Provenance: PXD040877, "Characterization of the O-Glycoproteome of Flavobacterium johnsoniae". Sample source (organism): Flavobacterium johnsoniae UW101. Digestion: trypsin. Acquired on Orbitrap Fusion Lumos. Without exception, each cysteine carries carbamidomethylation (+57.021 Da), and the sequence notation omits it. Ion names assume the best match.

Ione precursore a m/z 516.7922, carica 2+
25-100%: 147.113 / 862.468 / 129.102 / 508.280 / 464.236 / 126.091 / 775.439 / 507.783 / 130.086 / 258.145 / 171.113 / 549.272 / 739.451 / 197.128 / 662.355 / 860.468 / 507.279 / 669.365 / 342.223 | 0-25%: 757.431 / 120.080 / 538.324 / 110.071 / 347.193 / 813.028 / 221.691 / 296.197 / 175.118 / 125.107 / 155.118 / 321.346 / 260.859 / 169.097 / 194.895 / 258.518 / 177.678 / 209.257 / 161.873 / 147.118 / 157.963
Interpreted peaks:
ion	m/z
y1	147.113
y3	347.193
y5	549.272
y6	662.355
y7	775.439
y8	862.468
b1	171.113
b2	258.145
b7	757.431
y1-H2O	129.102
y1-NH3	130.086
b5-NH3	538.324
b6-NH3	669.365
prec-H2O²⁺	507.783
prec-NH3²⁺	508.280
Match: [Acetyl]-KSLIAMAEK (0.90)
Chemical formula: C45H81N11O14S
Calculated monoisotopic mass: 1031.5685 Da
Share of listed intensity explained: 55%
Bond coverage: 7 of 8
Protein match: Branched-chain-amino-acid aminotransferase (Fjoh_4770, A5FAK5)
Species: Flavobacterium johnsoniae
Order not shown by the fragments: A5-M6